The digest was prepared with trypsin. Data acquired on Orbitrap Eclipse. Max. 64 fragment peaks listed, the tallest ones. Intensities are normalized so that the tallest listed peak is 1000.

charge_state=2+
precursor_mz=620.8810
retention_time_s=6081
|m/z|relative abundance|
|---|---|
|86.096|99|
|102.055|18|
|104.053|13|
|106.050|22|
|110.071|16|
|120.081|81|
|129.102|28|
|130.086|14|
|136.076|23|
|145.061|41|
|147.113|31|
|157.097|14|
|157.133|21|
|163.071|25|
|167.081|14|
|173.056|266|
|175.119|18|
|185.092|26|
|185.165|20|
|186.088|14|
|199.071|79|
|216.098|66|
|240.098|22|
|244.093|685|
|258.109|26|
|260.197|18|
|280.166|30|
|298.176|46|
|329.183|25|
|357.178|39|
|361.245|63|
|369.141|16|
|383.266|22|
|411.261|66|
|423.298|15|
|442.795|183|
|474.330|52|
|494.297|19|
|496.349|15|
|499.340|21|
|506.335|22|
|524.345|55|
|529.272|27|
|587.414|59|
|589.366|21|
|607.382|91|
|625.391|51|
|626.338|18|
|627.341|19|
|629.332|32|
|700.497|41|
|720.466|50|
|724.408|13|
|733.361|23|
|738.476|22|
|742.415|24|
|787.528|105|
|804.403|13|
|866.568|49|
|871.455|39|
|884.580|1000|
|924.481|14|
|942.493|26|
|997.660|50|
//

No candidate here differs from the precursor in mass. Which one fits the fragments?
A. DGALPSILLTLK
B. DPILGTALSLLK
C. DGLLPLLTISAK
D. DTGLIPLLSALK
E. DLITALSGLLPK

Choose A, DGALPSILLTLK.

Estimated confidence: 99%
Peaks accounted for: {"y8": 884.58, "b3": 244.09, "b2": 173.06, "y8 2+": 442.80, "y7": 787.53, "L/I immonium": 86.10, "int(LPSI)": 411.26, "a3": 216.10, "y3": 361.25, "y5": 587.41, "int(PSILL)": 524.35, "y4": 474.33, "int(PSILLT)": 625.39, "y9": 997.66, "y8-H2O": 866.57, "int(LPS)": 298.18, "a2": 145.06, "y6": 700.50, "b4": 357.18, "y1": 147.11, "int(LPS-H2O)": 280.17, "y1-H2O": 129.10, "int(PS)": 185.09, "a4": 329.18, "y9 2+": 499.34, "y2": 260.20, "y1-NH3": 130.09, "int(PS-CO)": 157.10, "int(PS-H2O)": 167.08}